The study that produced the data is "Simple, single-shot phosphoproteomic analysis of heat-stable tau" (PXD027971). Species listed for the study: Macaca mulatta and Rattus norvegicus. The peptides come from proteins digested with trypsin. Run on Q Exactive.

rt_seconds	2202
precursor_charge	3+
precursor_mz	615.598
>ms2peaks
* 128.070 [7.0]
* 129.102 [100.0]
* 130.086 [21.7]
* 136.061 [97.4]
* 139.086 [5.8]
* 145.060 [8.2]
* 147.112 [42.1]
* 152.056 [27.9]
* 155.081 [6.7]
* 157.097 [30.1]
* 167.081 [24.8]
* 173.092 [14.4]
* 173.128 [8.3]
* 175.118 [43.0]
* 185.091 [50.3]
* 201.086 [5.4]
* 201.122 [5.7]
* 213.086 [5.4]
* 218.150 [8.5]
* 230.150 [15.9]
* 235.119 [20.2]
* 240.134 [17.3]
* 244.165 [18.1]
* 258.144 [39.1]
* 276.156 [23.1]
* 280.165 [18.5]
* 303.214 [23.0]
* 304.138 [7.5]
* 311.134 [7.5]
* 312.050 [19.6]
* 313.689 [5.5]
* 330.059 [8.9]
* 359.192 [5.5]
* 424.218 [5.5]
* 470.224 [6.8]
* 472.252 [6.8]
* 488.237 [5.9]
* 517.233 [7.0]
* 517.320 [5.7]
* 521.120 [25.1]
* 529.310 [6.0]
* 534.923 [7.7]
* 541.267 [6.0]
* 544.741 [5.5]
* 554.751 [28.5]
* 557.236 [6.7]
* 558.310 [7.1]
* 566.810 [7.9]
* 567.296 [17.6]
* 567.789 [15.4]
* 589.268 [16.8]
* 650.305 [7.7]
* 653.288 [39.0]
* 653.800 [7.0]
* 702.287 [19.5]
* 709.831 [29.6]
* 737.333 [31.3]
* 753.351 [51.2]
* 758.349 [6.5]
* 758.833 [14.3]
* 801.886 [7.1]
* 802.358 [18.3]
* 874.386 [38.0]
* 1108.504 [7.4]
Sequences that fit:
  GSPSLGAS(ph)PHHSSTGEEK	99%
Modifications: phosphorylation on S8
Calculated monoisotopic mass: 1843.7738 Da
Matched intensity: 45%
Bond coverage: 9 of 17
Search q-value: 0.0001
Protein's organism: Rattus norvegicus
Neutral mass: 1843.772 Da
Fragment assignments: 129.10 (y1-H2O) | 130.09 (y1-NH3) | 145.06 (b2) | 147.11 (y1) | 258.14 (y2-H2O) | 276.16 (y2) | 311.13 (b4-H2O) | 424.22 (b5-H2O) | 554.75 (y10²⁺) | 589.27 (y11-H3PO4²⁺) | 650.31 (y6) | 653.29 (y13-H3PO4²⁺) | 702.29 (y13²⁺) | 709.83 (y14-H3PO4²⁺) | 737.33 (y7) | 753.35 (y15-H3PO4²⁺) | 758.83 (y14²⁺) | 801.89 (y16-H3PO4²⁺) | 874.39 (y8) | 1108.50 (y10)